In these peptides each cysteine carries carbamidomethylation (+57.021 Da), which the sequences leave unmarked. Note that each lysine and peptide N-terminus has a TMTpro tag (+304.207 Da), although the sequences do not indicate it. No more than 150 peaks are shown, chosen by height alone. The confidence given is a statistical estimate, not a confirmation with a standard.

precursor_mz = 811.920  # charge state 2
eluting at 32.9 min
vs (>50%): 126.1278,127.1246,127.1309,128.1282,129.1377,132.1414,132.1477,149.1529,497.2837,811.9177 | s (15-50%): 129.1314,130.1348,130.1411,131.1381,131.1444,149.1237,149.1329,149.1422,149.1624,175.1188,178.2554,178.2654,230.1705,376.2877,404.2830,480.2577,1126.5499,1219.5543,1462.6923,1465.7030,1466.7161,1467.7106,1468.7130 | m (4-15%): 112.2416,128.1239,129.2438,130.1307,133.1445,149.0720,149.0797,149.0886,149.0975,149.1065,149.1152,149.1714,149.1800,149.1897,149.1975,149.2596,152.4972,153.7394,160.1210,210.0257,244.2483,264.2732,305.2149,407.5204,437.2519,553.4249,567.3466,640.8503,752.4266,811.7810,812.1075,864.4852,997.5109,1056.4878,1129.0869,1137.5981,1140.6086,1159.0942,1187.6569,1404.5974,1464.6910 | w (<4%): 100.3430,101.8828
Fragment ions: 175.1188 (y1); 497.2837 (y5); 1056.4878 (y10); 1219.5543 (y11); 404.2830 (b1); 567.3466 (b2); 752.4266 (b4); 997.5109 (b6); 1126.5499 (b7); 480.2577 (y5-NH3); 376.2877 (a1); 811.9177 (prec++); 305.2149 (whole tag); 126.1278 (tag reporter); 127.1246 (tag reporter); 127.1309 (tag reporter); 128.1239 (tag reporter); 128.1282 (tag reporter); 129.1314 (tag reporter); 129.1377 (tag reporter); 130.1307 (tag reporter); 130.1348 (tag reporter); 130.1411 (tag reporter); 131.1381 (tag reporter); 131.1444 (tag reporter); 132.1414 (tag reporter); 132.1477 (tag reporter); 133.1445 (tag reporter)
Best hit: VYGQMNEPPGAR
ID confidence: near certain
Next best: none found
Intensity explained: 60%
Cleavages seen: 6 of 11
Protein match: ATP synthase F(1) complex catalytic subunit beta, mitochondrial (Atp5f1b, P56480)
Position in protein: 268-279
Observed mass: 1621.825 Da
Termini: one end was not made by the enzyme

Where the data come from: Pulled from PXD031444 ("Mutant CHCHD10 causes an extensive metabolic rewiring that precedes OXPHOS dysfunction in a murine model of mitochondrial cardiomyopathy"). The sample was sourced from Mus musculus. Sample details: material: heart. Protein cleavage by trypsin. Acquisition: HCD on Orbitrap Fusion Lumos.